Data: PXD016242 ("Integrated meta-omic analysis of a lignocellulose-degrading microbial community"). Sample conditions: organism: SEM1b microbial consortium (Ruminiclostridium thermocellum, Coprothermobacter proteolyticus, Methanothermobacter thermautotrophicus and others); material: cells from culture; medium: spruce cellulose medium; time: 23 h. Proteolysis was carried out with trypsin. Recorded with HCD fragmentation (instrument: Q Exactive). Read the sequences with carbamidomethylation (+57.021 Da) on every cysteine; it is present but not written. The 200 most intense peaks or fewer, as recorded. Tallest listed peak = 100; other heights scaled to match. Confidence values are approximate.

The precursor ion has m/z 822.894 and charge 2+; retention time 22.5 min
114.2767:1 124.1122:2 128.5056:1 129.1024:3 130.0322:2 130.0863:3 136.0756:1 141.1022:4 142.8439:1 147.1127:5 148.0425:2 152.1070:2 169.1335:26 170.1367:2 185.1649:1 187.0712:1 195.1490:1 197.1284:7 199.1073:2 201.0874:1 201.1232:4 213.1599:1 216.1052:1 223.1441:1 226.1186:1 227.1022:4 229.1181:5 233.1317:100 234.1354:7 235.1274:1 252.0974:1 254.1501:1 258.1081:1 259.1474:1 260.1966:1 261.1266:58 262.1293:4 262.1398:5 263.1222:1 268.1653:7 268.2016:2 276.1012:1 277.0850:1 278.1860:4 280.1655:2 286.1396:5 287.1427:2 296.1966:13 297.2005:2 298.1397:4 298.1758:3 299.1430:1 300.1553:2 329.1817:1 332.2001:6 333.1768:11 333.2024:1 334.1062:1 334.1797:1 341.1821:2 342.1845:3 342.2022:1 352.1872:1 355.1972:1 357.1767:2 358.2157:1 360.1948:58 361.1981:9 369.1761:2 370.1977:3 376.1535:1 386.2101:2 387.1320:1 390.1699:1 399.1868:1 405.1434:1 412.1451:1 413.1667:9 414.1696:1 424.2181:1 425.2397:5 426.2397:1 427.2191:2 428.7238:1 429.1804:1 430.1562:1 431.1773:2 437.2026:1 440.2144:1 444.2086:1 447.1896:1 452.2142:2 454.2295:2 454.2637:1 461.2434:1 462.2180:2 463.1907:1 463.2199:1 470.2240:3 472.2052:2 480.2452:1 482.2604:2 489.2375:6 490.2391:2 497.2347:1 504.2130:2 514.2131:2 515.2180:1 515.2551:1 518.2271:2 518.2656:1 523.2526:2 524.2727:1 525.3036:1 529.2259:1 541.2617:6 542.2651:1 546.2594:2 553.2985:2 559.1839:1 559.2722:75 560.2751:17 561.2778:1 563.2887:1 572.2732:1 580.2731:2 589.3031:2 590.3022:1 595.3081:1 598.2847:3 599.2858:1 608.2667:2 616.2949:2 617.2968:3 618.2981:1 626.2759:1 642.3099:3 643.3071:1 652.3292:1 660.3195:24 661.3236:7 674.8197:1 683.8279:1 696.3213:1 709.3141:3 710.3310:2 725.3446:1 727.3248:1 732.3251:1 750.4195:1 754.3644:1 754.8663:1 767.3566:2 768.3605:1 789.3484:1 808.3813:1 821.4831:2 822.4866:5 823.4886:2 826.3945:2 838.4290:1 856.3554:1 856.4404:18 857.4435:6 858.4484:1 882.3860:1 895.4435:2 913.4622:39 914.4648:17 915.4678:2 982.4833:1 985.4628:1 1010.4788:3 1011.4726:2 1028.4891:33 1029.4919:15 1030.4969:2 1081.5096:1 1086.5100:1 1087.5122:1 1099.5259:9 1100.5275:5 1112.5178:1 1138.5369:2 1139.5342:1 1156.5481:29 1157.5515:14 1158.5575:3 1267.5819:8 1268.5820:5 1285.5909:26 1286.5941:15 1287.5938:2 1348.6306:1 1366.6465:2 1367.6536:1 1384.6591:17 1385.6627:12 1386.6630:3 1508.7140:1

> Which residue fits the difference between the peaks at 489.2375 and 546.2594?
They sit 57.0219 apart, and that matches glycine (G) (residue mass 57.0215).

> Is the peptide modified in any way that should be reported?
Yes, the peptide is modified: oxidation on M1 and deamidation on N7.

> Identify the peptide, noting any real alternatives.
{"M(+15.99)IVEGAN(+0.98)GPVTPEADK": "99%"}

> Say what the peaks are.
129.1024 = y1-H2O; 130.0863 = y1-NH3; 147.1127 = y1; 185.1649 = IV-CO internal; 187.0712 = EG internal; 197.1284 = b2-CH4SO; 199.1073 = TP internal; 201.0874 = EA internal; 201.1232 = VT internal; 213.1599 = IV internal; 227.1022 = PE internal; 229.1181 = VE internal; 233.1317 = a2; 234.1354 = a2 13C; 254.1501 = GPV internal; 258.1081 = EGA internal; 261.1266 = b2; 262.1293 = b2 13C; 262.1398 = y2; 280.1655 = PVT-H2O internal; 286.1396 = VEG internal; 287.1427 = VEG internal 13C; 296.1966 = b3-CH4SO; 297.2005 = b3-CH4SO 13C; 298.1397 = PEA internal; 298.1758 = PVT internal; 299.1430 = PEA internal 13C; 332.2001 = a3; 333.1768 = y3; 333.2024 = a3 13C; 334.1797 = y3 13C; 342.1845 = b3-H2O; 342.2022 = IVE internal; 355.1972 = GPVT internal; 357.1767 = VEGA internal; 360.1948 = b3; 361.1981 = b3 13C; 369.1761 = N(+0.98)GPV internal; 399.1868 = TPEA internal; 413.1667 = PEAD internal; 414.1696 = PEAD internal 13C; 425.2397 = b4-CH4SO; 426.2397 = b4-CH4SO 13C; 427.2191 = VTPE internal; 428.7238 = y8++; 444.2086 = y4-H2O; 461.2434 = a4; 462.2180 = y4; 463.2199 = y4 13C; 482.2604 = b5-CH4SO; 489.2375 = b4; 490.2391 = b4 13C; 518.2656 = a5; 524.2727 = PVTPE internal; 541.2617 = y5-H2O; 542.2651 = y5-H2O 13C; 546.2594 = b5; 553.2985 = b6-CH4SO; 559.2722 = y5; 560.2751 = y5 13C; 561.2778 = y5 13C2; 589.3031 = a6; 590.3022 = a6 13C; 595.3081 = PVTPEA internal; 617.2968 = b6; 618.2981 = b6 13C; 642.3099 = y6-H2O; 643.3071 = y6-H2O 13C; 660.3195 = y6; 661.3236 = y6 13C; 683.8279 = y14-H2O++; 725.3446 = b8-CH4SO; 732.3251 = b7; 789.3484 = b8; 838.4290 = y8-H2O; 856.4404 = y8; 857.4435 = y8 13C; 858.4484 = y8 13C2; 895.4435 = y9-H2O; 913.4622 = y9; 914.4648 = y9 13C; 915.4678 = y9 13C2; 985.4628 = b10; 1010.4788 = y10-H2O; 1028.4891 = y10; 1029.4919 = y10 13C; 1030.4969 = y10 13C2; 1081.5096 = y11-H2O; 1086.5100 = b11; 1087.5122 = b11 13C; 1099.5259 = y11; 1100.5275 = y11 13C; 1138.5369 = y12-H2O; 1139.5342 = y12-H2O 13C; 1156.5481 = y12; 1157.5515 = y12 13C; 1158.5575 = y12 13C2; 1267.5819 = y13-H2O; 1268.5820 = y13-H2O 13C; 1285.5909 = y13; 1286.5941 = y13 13C; 1287.5938 = y13 13C2; 1366.6465 = y14-H2O; 1367.6536 = y14-H2O 13C; 1384.6591 = y14; 1385.6627 = y14 13C; 1386.6630 = y14 13C2

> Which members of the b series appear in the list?
b2, b3, b4, b5, b6, b7, b8, b10 and b11.